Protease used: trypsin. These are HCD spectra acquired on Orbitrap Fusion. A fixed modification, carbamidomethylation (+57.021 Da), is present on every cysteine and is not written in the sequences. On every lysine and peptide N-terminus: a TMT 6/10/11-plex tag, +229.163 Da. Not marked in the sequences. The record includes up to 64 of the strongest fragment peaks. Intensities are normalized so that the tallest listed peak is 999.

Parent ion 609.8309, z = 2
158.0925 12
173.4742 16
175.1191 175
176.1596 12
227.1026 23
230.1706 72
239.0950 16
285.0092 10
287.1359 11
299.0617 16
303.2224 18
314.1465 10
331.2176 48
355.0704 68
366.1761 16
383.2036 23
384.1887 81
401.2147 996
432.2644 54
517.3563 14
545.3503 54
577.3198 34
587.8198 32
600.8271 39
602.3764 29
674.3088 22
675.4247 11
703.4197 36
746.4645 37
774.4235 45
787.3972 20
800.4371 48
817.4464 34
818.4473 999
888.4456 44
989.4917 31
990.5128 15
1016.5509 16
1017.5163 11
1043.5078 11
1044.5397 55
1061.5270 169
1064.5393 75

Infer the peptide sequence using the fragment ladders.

The precursor appears at m/z 609.8309 with charge 2+; its neutral mass is 1217.647 Da.

Series: y; read from: C-terminus; start: water plus a proton (19.018):
y1 175.1191: +156.1013 = R
y3 401.2147: +226.0956 = possibly E + P (order not shown)
y ion 674.3088: +273.0941 = possibly S + W (order not shown)
y ion 787.3972: +113.0884 = L/I
y ion 888.4456: +101.0484 = T
Last y ion to whole peptide (MH+): 330.21 = T with the terminal +229.16

Start at 1.007 (a proton) and follow the b series from the N-terminus:
b1 331.2176: +330.2103 = T with the terminal +229.16
b2 432.2644: +101.0468 = T
b3 545.3503: +113.0859 = L/I
b4 602.3764: +57.0261 = G
b5 703.4197: +101.0433 = T
b6 818.4473: +115.0276 = D
b8 1044.5397: +226.0924 = possibly E + P (order not shown)
MH+ - H2O - last b ion: 156.10 = R

Combined: TTLGTD<226.0924>R. These steps give only the mass of each gap. Leu and Ile weigh the same, so both are written L.

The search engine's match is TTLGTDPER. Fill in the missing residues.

226.0924 Da is PE, whose residues add up to 226.095.
The peptide's calculated mass is 1217.645 Da.

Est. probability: 0.99
Annotation: 158.09 (y1-NH3), 175.12 (y1), 227.10 (internal-PE), 230.17 (intact tag), 287.14 (y2-NH3), 303.22 (a1), 331.22 (b1), 383.20 (y3-H2O), 384.19 (y3-NH3), 401.21 (y3), 432.26 (b2), 517.36 (a3), 545.35 (b3), 600.83 (prec-H2O++), 602.38 (b4), 674.31 (y6), 675.42 (a5), 703.42 (b5), 787.40 (y7), 800.44 (b6-H2O), 818.45 (b6), 888.45 (y8), 1016.55 (a8), 1044.54 (b8)